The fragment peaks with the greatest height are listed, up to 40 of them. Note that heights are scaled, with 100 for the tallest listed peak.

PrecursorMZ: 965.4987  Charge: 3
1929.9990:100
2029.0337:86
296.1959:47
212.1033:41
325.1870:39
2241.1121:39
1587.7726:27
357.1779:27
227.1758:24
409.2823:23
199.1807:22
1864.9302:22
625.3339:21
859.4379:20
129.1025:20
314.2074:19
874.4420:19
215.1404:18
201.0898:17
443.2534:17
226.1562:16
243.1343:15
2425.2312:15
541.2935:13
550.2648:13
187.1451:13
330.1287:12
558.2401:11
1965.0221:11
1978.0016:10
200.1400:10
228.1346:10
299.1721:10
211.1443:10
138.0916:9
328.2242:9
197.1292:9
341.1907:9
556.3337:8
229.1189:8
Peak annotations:
  2029.0337 y17
  296.1959 internal VTL-H2O
  2241.1121 y19
  357.1779 b3
  129.1025 y1-H2O
  314.2074 internal VTL
  215.1404 a2
  243.1343 b2
  2425.2312 y21
  541.2935 b5
  187.1451 y3^2+
  330.1287 internal EAE
  299.1721 internal NIA
  328.2242 internal TLI
Top candidate: LENIAIPDPKPAM[Oxidation]FYEAEEFVTLIK (probable)
Modifications: oxidation on M13; Formula: C135H208N28O40S; Calculated monoisotopic mass: 2893.4823 Da; Error: -2.8 ppm; Explained intensity: 39%; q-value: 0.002; Precursor neutral mass: 2893.474 Da

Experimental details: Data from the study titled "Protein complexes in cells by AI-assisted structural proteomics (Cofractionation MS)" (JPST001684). Source species: Bacillus subtilis subsp. subtilis str. 168. The sample: strain: 168. Digestion enzyme: trypsin. Instrument | Q Exactive.